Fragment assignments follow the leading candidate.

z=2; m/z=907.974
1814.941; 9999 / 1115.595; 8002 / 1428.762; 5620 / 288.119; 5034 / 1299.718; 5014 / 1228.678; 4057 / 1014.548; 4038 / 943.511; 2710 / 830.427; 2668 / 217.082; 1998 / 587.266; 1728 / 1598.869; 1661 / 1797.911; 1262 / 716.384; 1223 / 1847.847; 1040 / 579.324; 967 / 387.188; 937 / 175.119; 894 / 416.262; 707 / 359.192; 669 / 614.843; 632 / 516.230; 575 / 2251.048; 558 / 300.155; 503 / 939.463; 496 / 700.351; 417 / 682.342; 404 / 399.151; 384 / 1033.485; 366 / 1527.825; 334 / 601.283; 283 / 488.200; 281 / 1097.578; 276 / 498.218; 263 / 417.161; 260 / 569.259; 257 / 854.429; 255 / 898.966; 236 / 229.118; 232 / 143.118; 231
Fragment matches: y1 = 175.119, b2 = 217.082, int(VE) = 229.118, b3 = 288.119, int(AVE) = 300.155, a4 = 359.192, b4 = 387.188, y3 = 416.262, b5-H2O = 498.218, b5 = 516.230, b6-H2O = 569.259, y4 = 579.324, b6 = 587.266, y10(2+) = 614.843, b7-H2O = 682.342, b7 = 700.351, y5 = 716.384, y6 = 830.427, b9-H2O = 854.429, parent-H2O(2+) = 898.966, y7 = 943.511, y8 = 1014.548, y9-H2O = 1097.578, y9 = 1115.595, y10 = 1228.678, y11 = 1299.718, y12 = 1428.762, y13 = 1527.825, y14 = 1598.869, parent = 1814.941
Candidate: TDAVEALTALNHYQIR [very high, 99%]
PTMs: none; Elemental formula: C79H127N23O26; Calculated monoisotopic mass: 1813.9323 Da; Intensity explained: 92%; Protein's organism: Mus musculus; Observed mass: 1813.933 Da; Stretches of unproven order: T1-D2, Q14-I15

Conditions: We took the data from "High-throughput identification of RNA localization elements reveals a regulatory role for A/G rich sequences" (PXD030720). Biological source: Mus musculus. The sample: material: RNA pull-down eluate from differentiated neuronal cell lysate; extract: desthiobiotinylated RNA affinity purification. For digestion, trypsin was used. Instrument of acquisition: Q Exactive HF. Where isotope peaks gave a fragment's charge, it was converted to its singly charged m/z.